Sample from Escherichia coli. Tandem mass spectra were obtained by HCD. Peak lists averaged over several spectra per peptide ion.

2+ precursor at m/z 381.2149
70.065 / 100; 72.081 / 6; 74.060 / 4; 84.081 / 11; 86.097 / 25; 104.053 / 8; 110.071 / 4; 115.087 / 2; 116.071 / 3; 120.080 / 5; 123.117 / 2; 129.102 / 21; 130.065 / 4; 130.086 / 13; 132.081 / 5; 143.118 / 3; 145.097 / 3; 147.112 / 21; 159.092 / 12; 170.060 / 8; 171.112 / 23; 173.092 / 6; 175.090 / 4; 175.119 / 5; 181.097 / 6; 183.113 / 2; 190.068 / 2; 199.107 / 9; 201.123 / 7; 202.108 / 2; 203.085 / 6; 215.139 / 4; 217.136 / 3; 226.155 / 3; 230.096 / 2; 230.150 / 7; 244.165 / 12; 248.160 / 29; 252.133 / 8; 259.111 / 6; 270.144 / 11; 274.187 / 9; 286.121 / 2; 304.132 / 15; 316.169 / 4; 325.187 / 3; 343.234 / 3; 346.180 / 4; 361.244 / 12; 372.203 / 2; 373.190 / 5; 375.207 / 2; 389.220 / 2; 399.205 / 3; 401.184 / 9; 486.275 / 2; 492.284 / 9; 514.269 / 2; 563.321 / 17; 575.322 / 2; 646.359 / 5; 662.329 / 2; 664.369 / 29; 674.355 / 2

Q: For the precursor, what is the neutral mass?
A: It comes to 760.415 Da, via (m/z − 1.00728) × 2.

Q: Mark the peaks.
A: imm(P) 70.07, imm(T) 74.06, imm(K-NH3) 84.08, imm(L/I) 86.10, imm(M) 104.05, y1-H2O 129.10, y1-NH3 130.09, internal-TA-CO 145.10, y1 147.11, a2 171.11, internal-TA 173.09, internal-AM-CO 175.09, b2-H2O 181.10, b2 199.11, internal-AM 203.09, internal-LT 215.14, y2-H2O 230.15, y2 248.16, b3-H2O 252.13, b3 270.14, internal-TAM-H2O 286.12, internal-TAM 304.13, internal-AML 316.17, y3-H2O 343.23, internal-MLT 346.18, y3 361.24, a4 373.19, b4 401.18, a5 486.28, y4 492.28, b5 514.27, y5 563.32, y6-H2O 646.36, y6 664.37

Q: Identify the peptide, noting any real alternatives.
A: PTAMLTK - 99%

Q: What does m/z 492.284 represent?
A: The identity of the m/z 492.284 peak is y4: the last 4 residues (MLTK), charge 1+.

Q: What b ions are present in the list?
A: b2, b3, b4 and b5.

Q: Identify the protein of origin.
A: Thymidine phosphorylase (deoA, P07650), residues 335 to 341.

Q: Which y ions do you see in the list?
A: y1, y2, y3, y4, y5 and y6.